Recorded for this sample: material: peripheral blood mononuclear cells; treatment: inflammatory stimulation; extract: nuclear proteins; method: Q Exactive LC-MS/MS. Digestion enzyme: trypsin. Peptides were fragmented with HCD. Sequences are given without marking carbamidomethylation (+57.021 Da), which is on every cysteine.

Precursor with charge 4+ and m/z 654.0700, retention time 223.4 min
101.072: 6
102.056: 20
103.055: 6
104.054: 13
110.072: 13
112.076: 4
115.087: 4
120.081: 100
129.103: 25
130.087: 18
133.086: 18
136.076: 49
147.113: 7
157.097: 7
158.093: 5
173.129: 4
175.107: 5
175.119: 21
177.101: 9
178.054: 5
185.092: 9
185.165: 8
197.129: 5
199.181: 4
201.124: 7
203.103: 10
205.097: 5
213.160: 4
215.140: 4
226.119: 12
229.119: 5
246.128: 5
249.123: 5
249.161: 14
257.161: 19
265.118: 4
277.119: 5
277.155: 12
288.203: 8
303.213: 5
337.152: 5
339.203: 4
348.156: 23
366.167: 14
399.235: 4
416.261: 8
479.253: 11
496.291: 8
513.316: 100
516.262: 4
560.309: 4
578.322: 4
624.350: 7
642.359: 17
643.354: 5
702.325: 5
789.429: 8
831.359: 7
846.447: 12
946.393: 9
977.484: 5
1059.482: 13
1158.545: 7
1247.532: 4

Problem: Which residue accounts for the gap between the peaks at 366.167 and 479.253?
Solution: The gap amounts to 113.086; the matching residue is leucine or isoleucine (L/I) at residue mass 113.084.

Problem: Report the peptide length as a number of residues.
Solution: Peptide length = 22 residues.

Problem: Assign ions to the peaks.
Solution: y(1) at 175.119 | y(2) at 288.203 | y(3) at 416.261 | y(4) at 513.316 | y(4)++ at 257.161 | y(5) at 642.359 | y(6) at 789.429 | y(7) at 846.447 | y(8) at 977.484 | b(2) at 203.103 | b(3) at 366.167 | b(4) at 479.253 | b(5) at 578.322 | y(1)-NH3 at 158.093 | y(3)-NH3 at 399.235 | y(4)-NH3 at 496.291 | y(5)-H2O at 624.350 | b(2)-H2O at 185.092 | b(3)-H2O at 348.156 | b(5)-H2O at 560.309 | a(2) at 175.107 | internal GF-CO at 177.101 | internal LV-CO at 185.165 | internal LD-CO at 201.124 | internal GF at 205.097 | internal LV at 213.160 | internal PQ at 226.119 | internal LD at 229.119 | internal FE-CO at 249.123 | internal YL-CO at 249.161 | internal TY at 265.118 | internal FE at 277.119 | internal YL at 277.155 | internal PQI at 339.203 | internal DRML at 516.262 | immonium Q at 101.072 | immonium E at 102.056 | immonium M at 104.054 | immonium F at 120.081 | immonium Y at 136.076

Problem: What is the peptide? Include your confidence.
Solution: TTYLVLDEADRMLDMGFEPQIR
Match confidence: 99%

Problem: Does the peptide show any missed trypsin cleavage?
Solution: 1 left uncut: after R11.